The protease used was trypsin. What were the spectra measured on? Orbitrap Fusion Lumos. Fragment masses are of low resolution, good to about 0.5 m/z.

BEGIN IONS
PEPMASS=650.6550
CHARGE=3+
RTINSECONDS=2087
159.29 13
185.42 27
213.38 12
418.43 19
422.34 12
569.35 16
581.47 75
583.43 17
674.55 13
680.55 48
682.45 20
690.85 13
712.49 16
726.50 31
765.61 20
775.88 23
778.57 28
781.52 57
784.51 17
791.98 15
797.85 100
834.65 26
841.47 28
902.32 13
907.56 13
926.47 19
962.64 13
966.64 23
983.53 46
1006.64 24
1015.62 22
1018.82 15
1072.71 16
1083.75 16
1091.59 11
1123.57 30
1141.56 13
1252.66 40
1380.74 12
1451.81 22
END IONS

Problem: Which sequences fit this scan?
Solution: AAAHAFLDEGWTVYATAR
Certainty: 99%

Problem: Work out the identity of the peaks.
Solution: 159.29 -> imm(W) | 418.43 -> y4 | 422.34 -> b5 | 569.35 -> b6 | 581.47 -> y5 | 680.55 -> y6 | 682.45 -> b7 | 781.52 -> y7 | 926.47 -> b9 | 983.53 -> b10 | 1006.64 -> y9-H2O | 1252.66 -> b12-H2O

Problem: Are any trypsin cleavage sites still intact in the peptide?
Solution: None present.

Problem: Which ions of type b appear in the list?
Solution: b5, b6, b7, b9 and b10.

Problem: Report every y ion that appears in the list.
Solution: y4, y5, y6 and y7.

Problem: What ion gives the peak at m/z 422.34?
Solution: At m/z 422.34 the ion is b5, which denotes the first 5 residues (AAAHA), charge 1+.